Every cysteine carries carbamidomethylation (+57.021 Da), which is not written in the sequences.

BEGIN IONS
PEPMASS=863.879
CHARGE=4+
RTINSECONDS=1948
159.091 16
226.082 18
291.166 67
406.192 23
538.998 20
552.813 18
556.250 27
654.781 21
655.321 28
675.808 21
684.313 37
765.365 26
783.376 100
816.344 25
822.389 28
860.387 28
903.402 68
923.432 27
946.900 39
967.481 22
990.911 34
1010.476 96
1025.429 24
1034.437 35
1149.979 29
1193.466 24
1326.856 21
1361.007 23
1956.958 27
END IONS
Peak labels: y_3 +GSK at 291.166; y_4 +D at 406.192; y_8 at 765.365; y_9 +G at 822.389; y_10 +T at 923.432; y_11 +S at 1010.476; y_19 2+ at 903.402; y_20 2+ +S at 946.900; b_6 at 655.321; b_7 +Q at 783.376; b_9 +PS at 967.481; y_22-NH3 2+ at 1025.429; internal PGTHY at 556.250; imm W at 159.091
Potential peptides:
#1 VPGTHYQPSTSGSSSSSSSSSSSSWSTGSGSKDGSK, 90%
Modifications: none
Elemental formula: C138H214N42O62
Theoretical neutral mass: 3451.4884 Da
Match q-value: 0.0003
Protein's organism: Salmo salar
Observed mass: 3451.487 Da
Order taken from the database: V1-Y6, P8-S9, T10-S16, S18-W25, S29-K32, G34-K36

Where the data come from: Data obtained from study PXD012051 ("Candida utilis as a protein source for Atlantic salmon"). The sample was taken from Salmo salar. Protein cleavage by trypsin. The peptides were measured on Q Exactive.